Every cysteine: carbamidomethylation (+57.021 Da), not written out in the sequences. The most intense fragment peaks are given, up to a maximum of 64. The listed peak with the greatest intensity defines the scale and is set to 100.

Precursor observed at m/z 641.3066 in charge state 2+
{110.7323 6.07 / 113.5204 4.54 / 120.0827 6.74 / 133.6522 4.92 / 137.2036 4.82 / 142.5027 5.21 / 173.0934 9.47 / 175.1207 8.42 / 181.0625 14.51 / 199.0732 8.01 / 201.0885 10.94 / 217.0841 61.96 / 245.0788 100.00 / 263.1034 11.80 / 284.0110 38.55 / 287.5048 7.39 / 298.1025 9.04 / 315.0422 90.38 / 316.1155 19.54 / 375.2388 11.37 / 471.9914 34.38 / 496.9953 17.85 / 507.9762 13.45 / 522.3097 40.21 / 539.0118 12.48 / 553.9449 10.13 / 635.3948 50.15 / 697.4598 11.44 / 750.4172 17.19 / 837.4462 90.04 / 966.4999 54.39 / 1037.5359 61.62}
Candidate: DEAESDIFSIR
Match confidence: high, 99%
Monoisotopic mass: 1280.5885 Da
Error: +7.9 ppm
Protein: Complement component 1 Q subcomponent-binding protein, mitochondrial (C1QBP, Q07021)
Location: 197-207
Protein's organism: Homo sapiens
Observed mass: 1280.599 Da
Order not fixed by the main ion series: D1-E2, S9-I10
Ion assignments: {"b2": 245.0788, "y7": 837.4462, "a2": 217.0841, "y9": 1037.5359, "y8": 966.4999, "y5": 635.3948, "y4": 522.3097, "b3": 316.1155, "y6": 750.4172, "y3": 375.2388, "int(EA)": 201.0885, "int(EA-CO)": 173.0934, "b3-H2O": 298.1025, "y1": 175.1207, "Imm-F": 120.0827}

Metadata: Taxonomy: Homo sapiens. Fragmentation technique: HCD.